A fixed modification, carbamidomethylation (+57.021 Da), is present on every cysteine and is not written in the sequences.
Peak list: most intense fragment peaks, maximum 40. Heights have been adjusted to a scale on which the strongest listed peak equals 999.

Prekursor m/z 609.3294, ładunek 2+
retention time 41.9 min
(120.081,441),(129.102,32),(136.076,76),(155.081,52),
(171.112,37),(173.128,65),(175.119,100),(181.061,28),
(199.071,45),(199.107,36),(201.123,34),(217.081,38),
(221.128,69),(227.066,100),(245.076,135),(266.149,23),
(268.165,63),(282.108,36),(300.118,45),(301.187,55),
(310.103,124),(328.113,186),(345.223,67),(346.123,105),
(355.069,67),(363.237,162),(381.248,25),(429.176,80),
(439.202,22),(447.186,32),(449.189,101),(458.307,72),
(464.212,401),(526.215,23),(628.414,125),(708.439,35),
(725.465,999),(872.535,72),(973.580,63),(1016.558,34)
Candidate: EDTFPGLLGLR (99%)
Mods: none
Elemental formula: C55H88N14O17
Theoretical neutral mass: 1216.6452 Da
Matched intensity: 67%
Cleavages seen: 7 of 10
Measured neutral mass: 1216.644 Da
Fragment matches:
725.465,y7
120.081,Imm-F
328.113,b3-H2O
363.237,y7++
245.076,b2
628.414,y6
346.123,b3
227.066,b2-H2O
175.119,y1
872.535,y8
458.307,y4
345.223,y3
268.165,int. PGL
973.580,y9
155.081,int. PG
217.081,a2
171.112,int. GL
708.439,y7-NH3
381.248,int. PGLL

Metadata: This one is from Homo sapiens. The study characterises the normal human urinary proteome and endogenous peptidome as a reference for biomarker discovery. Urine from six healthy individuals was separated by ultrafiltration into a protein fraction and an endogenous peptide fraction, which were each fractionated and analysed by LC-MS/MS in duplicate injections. The sample: material: urine; clinical group: healthy; extract: protein fraction (ultrafiltration retentate, digested); fraction: fraction 3-5; method: LC-MS/MS, Q Exactive. Fragmentation = HCD.